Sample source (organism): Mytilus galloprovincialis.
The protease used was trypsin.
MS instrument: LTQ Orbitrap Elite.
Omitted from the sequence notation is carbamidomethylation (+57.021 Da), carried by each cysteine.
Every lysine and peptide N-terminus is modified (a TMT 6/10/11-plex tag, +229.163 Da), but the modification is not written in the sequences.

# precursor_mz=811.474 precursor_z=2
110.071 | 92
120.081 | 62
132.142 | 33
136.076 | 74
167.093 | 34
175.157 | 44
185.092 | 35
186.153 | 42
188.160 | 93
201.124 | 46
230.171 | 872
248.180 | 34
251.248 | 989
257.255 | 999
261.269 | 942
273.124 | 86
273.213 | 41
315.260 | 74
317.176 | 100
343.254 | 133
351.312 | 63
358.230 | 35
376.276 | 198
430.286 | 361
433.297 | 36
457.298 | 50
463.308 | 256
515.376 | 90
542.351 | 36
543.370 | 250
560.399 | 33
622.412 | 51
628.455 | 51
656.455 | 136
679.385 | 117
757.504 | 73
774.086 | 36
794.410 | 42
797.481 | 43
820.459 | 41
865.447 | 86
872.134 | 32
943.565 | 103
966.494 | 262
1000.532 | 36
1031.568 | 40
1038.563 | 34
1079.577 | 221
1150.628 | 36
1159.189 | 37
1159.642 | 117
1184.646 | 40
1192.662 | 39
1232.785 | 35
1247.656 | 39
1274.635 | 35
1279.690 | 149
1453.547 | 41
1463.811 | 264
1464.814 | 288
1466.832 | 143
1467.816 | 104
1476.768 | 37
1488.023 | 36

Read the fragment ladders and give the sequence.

The precursor at m/z 811.474 with charge 2+ has a neutral mass of 1620.933 Da.

The y ladder begins at 19.018 (water plus a proton) and is read from the C-terminus:
y1 376.276: +357.258 = K(+229.16)
y2 463.308: +87.032 = S
y4 679.385: +216.077 = a mass that would fit D + T, or E + S
y5 794.410: +115.025 = D
y6 865.447: +71.037 = A
y7 966.494: +101.047 = T
y8 1079.577: +113.083 = L/I
y9 1192.662: +113.085 = L/I
y10 1279.690: +87.028 = S
The whole peptide (MH+) lies 342.25 above the last y ion, matching L/I with the terminal +229.16

From a start of one proton (1.007), the b ions read from the N-terminal end:
b1 343.254: +342.247 = L/I with the terminal +229.16
b2 430.286: +87.032 = S
b3 543.370: +113.084 = L/I
b4 656.455: +113.085 = L/I
b5 757.504: +101.049 = T
b 943.565: +186.061 = a mass that would fit W, or A + D, or E + G
b 1159.642: +216.077 = a mass that would fit D + T, or E + S
Step from the final b ion to the whole peptide (MH+ - H2O): 444.29 = a mass that would fit K(+229.16) + S

That gives LSLLTAD{216.077}SK; these steps do not settle the rest. L = Leu or Ile.

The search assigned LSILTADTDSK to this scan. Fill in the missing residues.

216.077: TD, 216.075 by calculation
Calculated mass 1620.934 Da; observed 1620.933 Da.

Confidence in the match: 99%
Assignments: tag ion 230.171; b2 430.286; y7 966.494; y2 463.308; b3 543.370; y8 1079.577; y1 376.276; y10 1279.690; b4 656.455; b1 343.254; y4 679.385; b9 1159.642; b7 943.565; a3 515.376; y6 865.447; a1 315.260; b5 757.504; y5 794.410; y9 1192.662